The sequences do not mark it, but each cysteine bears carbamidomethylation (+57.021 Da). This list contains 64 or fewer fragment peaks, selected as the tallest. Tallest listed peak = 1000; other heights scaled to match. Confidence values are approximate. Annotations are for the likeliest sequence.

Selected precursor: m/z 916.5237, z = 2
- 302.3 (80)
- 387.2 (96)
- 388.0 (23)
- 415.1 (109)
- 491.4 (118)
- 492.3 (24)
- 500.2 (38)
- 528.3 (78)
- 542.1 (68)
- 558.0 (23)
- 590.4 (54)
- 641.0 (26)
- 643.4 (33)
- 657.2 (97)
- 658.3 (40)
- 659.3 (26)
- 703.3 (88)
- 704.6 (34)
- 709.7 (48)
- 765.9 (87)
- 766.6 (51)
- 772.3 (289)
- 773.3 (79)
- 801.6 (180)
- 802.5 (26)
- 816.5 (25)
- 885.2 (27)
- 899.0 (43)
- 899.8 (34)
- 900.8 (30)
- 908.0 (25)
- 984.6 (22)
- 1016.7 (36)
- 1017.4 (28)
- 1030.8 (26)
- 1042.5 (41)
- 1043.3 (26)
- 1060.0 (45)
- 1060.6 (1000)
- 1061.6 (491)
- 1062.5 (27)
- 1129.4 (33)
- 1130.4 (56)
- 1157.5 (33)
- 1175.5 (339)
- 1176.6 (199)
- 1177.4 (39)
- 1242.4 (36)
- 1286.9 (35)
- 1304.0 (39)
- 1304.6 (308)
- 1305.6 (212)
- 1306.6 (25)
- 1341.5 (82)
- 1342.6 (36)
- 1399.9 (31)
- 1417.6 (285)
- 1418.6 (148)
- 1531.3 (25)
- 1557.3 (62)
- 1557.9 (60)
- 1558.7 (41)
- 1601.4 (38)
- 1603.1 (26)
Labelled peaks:
y4 491.4
y5 590.4
y6 703.3
y7 816.5
y9 1060.6
y10 1175.5
y11 1304.6
y12 1417.6
y13^2+ 765.9
y14^2+ 801.6
b3 302.3
b4 415.1
b5 528.3
b6 657.2
b7 772.3
b10 1129.4
b12 1341.5
b14 1557.9
y9-18 1042.5
y10-18 1157.5
a4 387.2
a5 500.2
y4 isotope 492.3
b6 isotope 658.3
b7 isotope 773.3
y9-18 isotope 1043.3
y9 isotope 1061.6
y10 isotope 1176.6
y11 isotope 1305.6
b12 isotope 1342.6
y12 isotope 1418.6
b14 isotope 1558.7
Call: MVAILEDPFILVTDKK [0.90]
PTMs: none; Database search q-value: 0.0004; Species: Anaerotignum neopropionicum; Order not shown by the fragments: M1-V2, P8-F9, T13-D14

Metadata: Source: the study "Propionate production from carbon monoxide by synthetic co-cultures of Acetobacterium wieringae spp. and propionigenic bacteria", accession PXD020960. The study's record names Acetobacterium wieringae and Anaerotignum neopropionicum DSM 3847. The study asks how a synthetic co-culture of the carboxydotrophic acetogen Acetobacterium wieringae strain JM and the propionigenic Anaerotignum neopropionicum converts carbon monoxide into propionate. Co-cultures grown on CO with acetate were sampled for proteomics at the acetogenic phase (day 4) and at later propionigenic phases (days 11 and 15); gel lanes were cut into slices and measured separately. Experimental condition: strain: Acetobacterium wieringae strain JM + Anaerotignum neopropionicum DSM 3847; material: cell pellet; treatment: carbon monoxide with 20 mM acetate; medium: basal medium with 1 mM formate, 0.1 g/L yeast extract, 20 mM acetate, CO/N2/CO2 (50:30:20) headspace; time: day 15; extract: SDS lysate, in-gel trypsin digest; fraction: gel slice 1. Cleaved with trypsin. Spectra were acquired by CID fragmentation; the instrument was LTQ Orbitrap. Expect fragment mass errors of up to 0.5 m/z.